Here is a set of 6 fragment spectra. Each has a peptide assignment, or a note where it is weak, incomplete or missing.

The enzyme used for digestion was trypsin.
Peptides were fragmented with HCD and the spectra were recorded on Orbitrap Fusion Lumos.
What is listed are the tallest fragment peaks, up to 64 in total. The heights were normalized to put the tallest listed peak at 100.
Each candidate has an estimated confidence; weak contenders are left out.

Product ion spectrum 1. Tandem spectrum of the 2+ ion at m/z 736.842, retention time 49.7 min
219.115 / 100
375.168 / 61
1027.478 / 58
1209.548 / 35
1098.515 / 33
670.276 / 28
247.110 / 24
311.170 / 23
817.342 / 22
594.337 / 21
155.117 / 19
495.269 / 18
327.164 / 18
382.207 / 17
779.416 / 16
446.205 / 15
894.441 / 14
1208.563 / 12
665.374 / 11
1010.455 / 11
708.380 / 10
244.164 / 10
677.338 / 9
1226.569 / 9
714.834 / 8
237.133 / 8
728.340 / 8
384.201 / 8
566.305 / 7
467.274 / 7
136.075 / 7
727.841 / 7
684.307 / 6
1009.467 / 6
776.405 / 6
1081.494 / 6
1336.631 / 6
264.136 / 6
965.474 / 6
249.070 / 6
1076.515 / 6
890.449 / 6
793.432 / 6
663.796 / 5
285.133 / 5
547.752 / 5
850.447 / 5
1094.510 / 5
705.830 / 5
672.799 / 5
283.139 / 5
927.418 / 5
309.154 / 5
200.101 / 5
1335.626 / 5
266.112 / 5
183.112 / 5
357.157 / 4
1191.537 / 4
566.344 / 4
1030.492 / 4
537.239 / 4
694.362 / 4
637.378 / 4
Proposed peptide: M[Oxidation]VQAPIFHVNADD
ID confidence: 99%
Close rivals: none
Share of listed intensity explained: 69%
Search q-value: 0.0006
Peak assignments:
219.115 / 100 a2
375.168 / 61 b3
1027.478 / 58 y9
1209.548 / 35 y11-17
1098.515 / 33 y10
670.276 / 28 y6
247.110 / 24 b2
311.170 / 23 b3-64
817.342 / 22 y7
594.337 / 21 internal PIFHV
155.117 / 19 unassigned
495.269 / 18 internal PIFH
327.164 / 18 unassigned
382.207 / 17 b4-64
779.416 / 16 unassigned
446.205 / 15 b4
894.441 / 14 unassigned
1208.563 / 12 y11-18
665.374 / 11 unassigned
1010.455 / 11 y9-17
708.380 / 10 internal PIFHVN
244.164 / 10 unassigned
677.338 / 9 unassigned
1226.569 / 9 y11
714.834 / 8 unassigned
237.133 / 8 internal HV
728.340 / 8 parent-18^2 iso1
384.201 / 8 internal FHV
566.305 / 7 unassigned
467.274 / 7 unassigned
136.075 / 7 unassigned
727.841 / 7 parent-18^2
684.307 / 6 unassigned
1009.467 / 6 y9-18
776.405 / 6 unassigned
1081.494 / 6 y10-17
1336.631 / 6 unassigned
264.136 / 6 unassigned
965.474 / 6 unassigned
249.070 / 6 y2
1076.515 / 6 unassigned
890.449 / 6 unassigned
793.432 / 6 unassigned
663.796 / 5 unassigned
285.133 / 5 internal FH
547.752 / 5 unassigned
850.447 / 5 unassigned
1094.510 / 5 unassigned
705.830 / 5 unassigned
672.799 / 5 unassigned
283.139 / 5 unassigned
927.418 / 5 unassigned
309.154 / 5 unassigned
200.101 / 5 internal QA
1335.626 / 5 unassigned
266.112 / 5 unassigned
183.112 / 5 b2-64
357.157 / 4 b3-18
1191.537 / 4 unassigned
566.344 / 4 unassigned
1030.492 / 4 unassigned
537.239 / 4 unassigned
694.362 / 4 unassigned
637.378 / 4 unassigned

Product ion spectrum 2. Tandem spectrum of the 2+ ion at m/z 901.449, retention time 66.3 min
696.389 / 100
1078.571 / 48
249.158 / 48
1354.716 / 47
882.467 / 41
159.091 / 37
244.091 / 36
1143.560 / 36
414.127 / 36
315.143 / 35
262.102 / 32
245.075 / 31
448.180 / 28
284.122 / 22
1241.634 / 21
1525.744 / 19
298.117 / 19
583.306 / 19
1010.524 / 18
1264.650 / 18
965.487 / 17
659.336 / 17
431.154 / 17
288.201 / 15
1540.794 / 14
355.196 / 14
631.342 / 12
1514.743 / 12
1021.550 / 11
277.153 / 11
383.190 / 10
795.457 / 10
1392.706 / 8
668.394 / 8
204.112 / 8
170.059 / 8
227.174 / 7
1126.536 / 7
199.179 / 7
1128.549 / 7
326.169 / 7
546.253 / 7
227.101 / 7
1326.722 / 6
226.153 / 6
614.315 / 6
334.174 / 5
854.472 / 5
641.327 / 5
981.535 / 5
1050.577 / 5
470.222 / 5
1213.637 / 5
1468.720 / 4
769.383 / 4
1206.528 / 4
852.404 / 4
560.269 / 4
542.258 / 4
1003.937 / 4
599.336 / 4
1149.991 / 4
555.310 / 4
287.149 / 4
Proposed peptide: YIGPEVPKEDLIWQD
ID confidence: 99%
Close rivals: none
Share of listed intensity explained: 68%
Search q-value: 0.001
Peak assignments:
696.389 / 100 internal PKEDLI
1078.571 / 48 unassigned
249.158 / 48 a2
1354.716 / 47 b12
882.467 / 41 unassigned
159.091 / 37 immonium W
244.091 / 36 y2-18
1143.560 / 36 y9
414.127 / 36 unassigned
315.143 / 35 internal WQ
262.102 / 32 y2
245.075 / 31 y2-17
448.180 / 28 y3
284.122 / 22 internal GPE
1241.634 / 21 b11
1525.744 / 19 y13
298.117 / 19 unassigned
583.306 / 19 internal PKEDL
1010.524 / 18 unassigned
1264.650 / 18 unassigned
965.487 / 17 unassigned
659.336 / 17 b6
431.154 / 17 y3-17
288.201 / 15 unassigned
1540.794 / 14 b13
355.196 / 14 internal PKE
631.342 / 12 a6
1514.743 / 12 unassigned
1021.550 / 11 unassigned
277.153 / 11 b2
383.190 / 10 internal GPEV
795.457 / 10 unassigned
1392.706 / 8 unassigned
668.394 / 8 unassigned
204.112 / 8 unassigned
170.059 / 8 unassigned
227.174 / 7 internal LI
1126.536 / 7 y9-17
199.179 / 7 internal LI-28
1128.549 / 7 b10
326.169 / 7 internal PEV
546.253 / 7 unassigned
227.101 / 7 internal PE
1326.722 / 6 a12
226.153 / 6 internal PK
614.315 / 6 unassigned
334.174 / 5 b3
854.472 / 5 unassigned
641.327 / 5 b6-18
981.535 / 5 unassigned
1050.577 / 5 unassigned
470.222 / 5 internal PKED
1213.637 / 5 a11
1468.720 / 4 y12
769.383 / 4 unassigned
1206.528 / 4 unassigned
852.404 / 4 unassigned
560.269 / 4 b5
542.258 / 4 b5-18
1003.937 / 4 unassigned
599.336 / 4 unassigned
1149.991 / 4 unassigned
555.310 / 4 unassigned
287.149 / 4 internal WQ-28

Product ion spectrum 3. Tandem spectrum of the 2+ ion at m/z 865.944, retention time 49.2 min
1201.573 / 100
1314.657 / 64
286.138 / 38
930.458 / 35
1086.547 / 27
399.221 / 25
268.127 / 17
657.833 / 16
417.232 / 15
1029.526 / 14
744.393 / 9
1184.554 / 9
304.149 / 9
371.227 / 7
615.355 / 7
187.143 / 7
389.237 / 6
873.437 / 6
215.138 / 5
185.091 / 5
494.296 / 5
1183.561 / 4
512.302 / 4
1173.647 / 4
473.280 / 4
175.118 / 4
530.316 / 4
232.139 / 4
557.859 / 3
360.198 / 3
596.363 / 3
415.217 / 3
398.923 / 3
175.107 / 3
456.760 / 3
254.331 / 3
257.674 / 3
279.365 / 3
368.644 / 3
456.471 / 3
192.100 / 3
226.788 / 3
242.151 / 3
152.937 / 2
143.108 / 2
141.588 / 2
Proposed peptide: TTTIIDGVGEEAAIQGR
ID confidence: 99%
Close rivals: none
Share of listed intensity explained: 85%
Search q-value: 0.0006
Peak assignments:
1201.573 / 100 y12
1314.657 / 64 y13
286.138 / 38 b3-18
930.458 / 35 y9
1086.547 / 27 y11
399.221 / 25 b4-18
268.127 / 17 unassigned
657.833 / 16 y13^2
417.232 / 15 b4
1029.526 / 14 y10
744.393 / 9 y7
1184.554 / 9 y12-17
304.149 / 9 b3
371.227 / 7 unassigned
615.355 / 7 y6
187.143 / 7 internal TI-28
389.237 / 6 a4
873.437 / 6 y8
215.138 / 5 internal TI
185.091 / 5 b2-18
494.296 / 5 unassigned
1183.561 / 4 y12-18
512.302 / 4 b5-18
1173.647 / 4 unassigned
473.280 / 4 y4
175.118 / 4 y1
530.316 / 4 b5
232.139 / 4 y2
557.859 / 3 unassigned
360.198 / 3 y3
596.363 / 3 unassigned
415.217 / 3 unassigned
398.923 / 3 unassigned
175.107 / 3 a2
456.760 / 3 unassigned
254.331 / 3 unassigned
257.674 / 3 unassigned
279.365 / 3 unassigned
368.644 / 3 unassigned
456.471 / 3 unassigned
192.100 / 3 unassigned
226.788 / 3 unassigned
242.151 / 3 unassigned
152.937 / 2 unassigned
143.108 / 2 unassigned
141.588 / 2 unassigned

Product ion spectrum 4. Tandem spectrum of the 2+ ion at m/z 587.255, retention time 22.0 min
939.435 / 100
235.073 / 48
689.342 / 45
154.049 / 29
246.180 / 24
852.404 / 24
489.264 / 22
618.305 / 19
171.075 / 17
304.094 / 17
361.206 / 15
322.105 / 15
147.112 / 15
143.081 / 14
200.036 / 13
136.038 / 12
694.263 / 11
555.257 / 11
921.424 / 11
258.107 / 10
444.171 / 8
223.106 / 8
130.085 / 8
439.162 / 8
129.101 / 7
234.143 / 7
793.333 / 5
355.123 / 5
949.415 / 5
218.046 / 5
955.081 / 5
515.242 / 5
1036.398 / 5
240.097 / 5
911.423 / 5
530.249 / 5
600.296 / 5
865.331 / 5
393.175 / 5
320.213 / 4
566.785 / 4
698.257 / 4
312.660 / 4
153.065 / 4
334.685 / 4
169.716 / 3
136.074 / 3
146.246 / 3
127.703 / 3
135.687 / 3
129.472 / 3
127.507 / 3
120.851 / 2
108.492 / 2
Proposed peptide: SM[Oxidation]SYAEQDVK
ID confidence: 99%
Close rivals: none
Share of listed intensity explained: 67%
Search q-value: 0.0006
Peak assignments:
939.435 / 100 y8
235.073 / 48 b2
689.342 / 45 y6
154.049 / 29 unassigned
246.180 / 24 y2
852.404 / 24 y7
489.264 / 22 y4
618.305 / 19 y5
171.075 / 17 b2-64
304.094 / 17 b3-18
361.206 / 15 y3
322.105 / 15 b3
147.112 / 15 y1
143.081 / 14 unassigned
200.036 / 13 unassigned
136.038 / 12 unassigned
694.263 / 11 unassigned
555.257 / 11 parent-64^2
921.424 / 11 y8-18
258.107 / 10 b3-64
444.171 / 8 internal AEQD
223.106 / 8 unassigned
130.085 / 8 y1-17
439.162 / 8 unassigned
129.101 / 7 y1-18
234.143 / 7 unassigned
793.333 / 5 unassigned
355.123 / 5 unassigned
949.415 / 5 unassigned
218.046 / 5 unassigned
955.081 / 5 unassigned
515.242 / 5 unassigned
1036.398 / 5 unassigned
240.097 / 5 unassigned
911.423 / 5 unassigned
530.249 / 5 unassigned
600.296 / 5 y5-18
865.331 / 5 unassigned
393.175 / 5 unassigned
320.213 / 4 unassigned
566.785 / 4 unassigned
698.257 / 4 unassigned
312.660 / 4 unassigned
153.065 / 4 unassigned
334.685 / 4 unassigned
169.716 / 3 unassigned
136.074 / 3 immonium Y
146.246 / 3 unassigned
127.703 / 3 unassigned
135.687 / 3 unassigned
129.472 / 3 unassigned
127.507 / 3 unassigned
120.851 / 2 unassigned
108.492 / 2 unassigned

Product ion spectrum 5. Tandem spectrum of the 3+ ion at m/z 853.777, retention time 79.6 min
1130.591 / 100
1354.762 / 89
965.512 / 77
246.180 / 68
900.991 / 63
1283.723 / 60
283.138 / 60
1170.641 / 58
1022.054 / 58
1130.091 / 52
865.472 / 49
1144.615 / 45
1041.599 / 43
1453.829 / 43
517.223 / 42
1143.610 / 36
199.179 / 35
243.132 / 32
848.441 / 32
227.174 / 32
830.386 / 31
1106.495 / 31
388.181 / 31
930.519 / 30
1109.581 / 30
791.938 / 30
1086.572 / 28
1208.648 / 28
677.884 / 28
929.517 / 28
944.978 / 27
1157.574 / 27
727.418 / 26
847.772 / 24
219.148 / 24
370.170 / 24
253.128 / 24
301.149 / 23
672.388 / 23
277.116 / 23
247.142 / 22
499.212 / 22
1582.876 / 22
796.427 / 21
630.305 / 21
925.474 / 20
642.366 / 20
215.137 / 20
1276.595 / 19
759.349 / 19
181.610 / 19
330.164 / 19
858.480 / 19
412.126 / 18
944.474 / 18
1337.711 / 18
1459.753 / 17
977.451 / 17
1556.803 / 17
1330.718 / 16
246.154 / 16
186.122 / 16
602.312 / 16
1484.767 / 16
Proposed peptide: [Formyl]-SGKSELEAFEVALENVRPTVEVK
ID confidence: 60%
Close rivals: S[Formyl]GKSELEAFEVALENVRPTVEVK (25%)
These differ only in where the modification sits.
Peak assignments for the first candidate:
1130.591 / 100 y20^2 iso1
1354.762 / 89 y12
965.512 / 77 y17^2
246.180 / 68 y2
900.991 / 63 y16^2
1283.723 / 60 y11
283.138 / 60 b3-18
1170.641 / 58 y10
1022.054 / 58 y18^2
1130.091 / 52 y20^2
865.472 / 49 y15^2
1144.615 / 45 unassigned
1041.599 / 43 y9
1453.829 / 43 y13
517.223 / 42 b5
1143.610 / 36 unassigned
199.179 / 35 unassigned
243.132 / 32 internal EL
848.441 / 32 unassigned
227.174 / 32 unassigned
830.386 / 31 b8
1106.495 / 31 b10
388.181 / 31 b4
930.519 / 30 unassigned
1109.581 / 30 unassigned
791.938 / 30 y14^2
1086.572 / 28 y19^2
1208.648 / 28 unassigned
677.884 / 28 y12^2
929.517 / 28 unassigned
944.978 / 27 b17^2 iso1
1157.574 / 27 b21^2
727.418 / 26 y13^2
847.772 / 24 parent-18^3
219.148 / 24 unassigned
370.170 / 24 b4-18
253.128 / 24 unassigned
301.149 / 23 b3
672.388 / 23 y6
277.116 / 23 internal FE
247.142 / 22 unassigned
499.212 / 22 b5-18
1582.876 / 22 y14
796.427 / 21 y21^3
630.305 / 21 b6
925.474 / 20 unassigned
642.366 / 20 y11^2
215.137 / 20 internal EL-28
1276.595 / 19 b12
759.349 / 19 b7
181.610 / 19 unassigned
330.164 / 19 internal SEL
858.480 / 19 unassigned
412.126 / 18 unassigned
944.474 / 18 b17^2
1337.711 / 18 unassigned
1459.753 / 17 unassigned
977.451 / 17 b9
1556.803 / 17 unassigned
1330.718 / 16 unassigned
246.154 / 16 unassigned
186.122 / 16 internal GK
602.312 / 16 a6
1484.767 / 16 unassigned

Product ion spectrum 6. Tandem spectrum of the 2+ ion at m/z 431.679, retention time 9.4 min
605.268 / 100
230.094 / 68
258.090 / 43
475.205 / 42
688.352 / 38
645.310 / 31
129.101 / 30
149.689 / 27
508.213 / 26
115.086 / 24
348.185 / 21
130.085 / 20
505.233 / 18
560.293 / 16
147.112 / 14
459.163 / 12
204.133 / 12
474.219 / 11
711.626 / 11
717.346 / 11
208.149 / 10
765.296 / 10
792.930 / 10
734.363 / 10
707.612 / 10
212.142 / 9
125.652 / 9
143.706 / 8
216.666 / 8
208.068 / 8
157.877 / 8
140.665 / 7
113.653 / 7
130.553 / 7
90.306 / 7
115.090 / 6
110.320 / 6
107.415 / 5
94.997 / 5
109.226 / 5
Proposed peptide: PC[Carbamidomethyl]PC[Carbamidomethyl]GSGK
ID confidence: 99%
Close rivals: none
Share of listed intensity explained: 49%
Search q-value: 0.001
Peak assignments:
605.268 / 100 y6
230.094 / 68 a2
258.090 / 43 b2
475.205 / 42 unassigned
688.352 / 38 unassigned
645.310 / 31 unassigned
129.101 / 30 y1-18
149.689 / 27 unassigned
508.213 / 26 y5
115.086 / 24 unassigned
348.185 / 21 y4
130.085 / 20 y1-17
505.233 / 18 unassigned
560.293 / 16 unassigned
147.112 / 14 y1
459.163 / 12 internal PC[Carbamidomethyl]GSG
204.133 / 12 y2
474.219 / 11 unassigned
711.626 / 11 unassigned
717.346 / 11 unassigned
208.149 / 10 unassigned
765.296 / 10 y7
792.930 / 10 unassigned
734.363 / 10 unassigned
707.612 / 10 unassigned
212.142 / 9 unassigned
125.652 / 9 unassigned
143.706 / 8 unassigned
216.666 / 8 unassigned
208.068 / 8 unassigned
157.877 / 8 unassigned
140.665 / 7 unassigned
113.653 / 7 unassigned
130.553 / 7 unassigned
90.306 / 7 unassigned
115.090 / 6 unassigned
110.320 / 6 unassigned
107.415 / 5 unassigned
94.997 / 5 unassigned
109.226 / 5 unassigned